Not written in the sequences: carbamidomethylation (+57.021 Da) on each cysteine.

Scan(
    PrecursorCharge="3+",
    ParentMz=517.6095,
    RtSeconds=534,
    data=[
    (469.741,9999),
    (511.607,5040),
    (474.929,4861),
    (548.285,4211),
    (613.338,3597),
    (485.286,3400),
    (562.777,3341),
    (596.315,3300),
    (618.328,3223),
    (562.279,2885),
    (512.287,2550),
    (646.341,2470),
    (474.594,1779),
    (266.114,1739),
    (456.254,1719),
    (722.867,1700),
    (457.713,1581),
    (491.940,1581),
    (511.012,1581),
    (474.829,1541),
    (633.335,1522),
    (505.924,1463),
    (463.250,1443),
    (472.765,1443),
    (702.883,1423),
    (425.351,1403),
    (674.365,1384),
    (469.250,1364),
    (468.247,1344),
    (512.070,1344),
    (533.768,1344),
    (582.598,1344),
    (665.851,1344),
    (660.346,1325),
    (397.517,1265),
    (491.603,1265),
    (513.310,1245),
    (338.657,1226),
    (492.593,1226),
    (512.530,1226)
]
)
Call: EGLRGPRGDQGPVGR (good, 90%)
Calculated monoisotopic mass: 1549.8073 Da; Intensity explained: 52%; Protein match: Collagen type I alpha 2 chain (COL1A2, A0AC11C1N4); Location: 814-828; Protein's organism: Ovis aries
Fragment annotation:
456.254 b(4)
468.247 y(5)-NH3
469.741 b(9)²⁺
474.594 y(14)³⁺
485.286 y(5)
511.607 precursor-H2O³⁺
533.768 b(10)²⁺
548.285 y(11)²⁺
562.279 b(11)²⁺
562.777 b(11)²⁺ iso1
596.315 y(6)-NH3
613.338 y(6)
660.346 b(13)²⁺
674.365 y(13)-NH3²⁺
702.883 y(14)-NH3²⁺

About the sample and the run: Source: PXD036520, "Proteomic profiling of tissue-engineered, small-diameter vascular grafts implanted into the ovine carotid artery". The sample was obtained from Ovis aries. The protease here was trypsin. Note that the instrument was timsTOF Pro.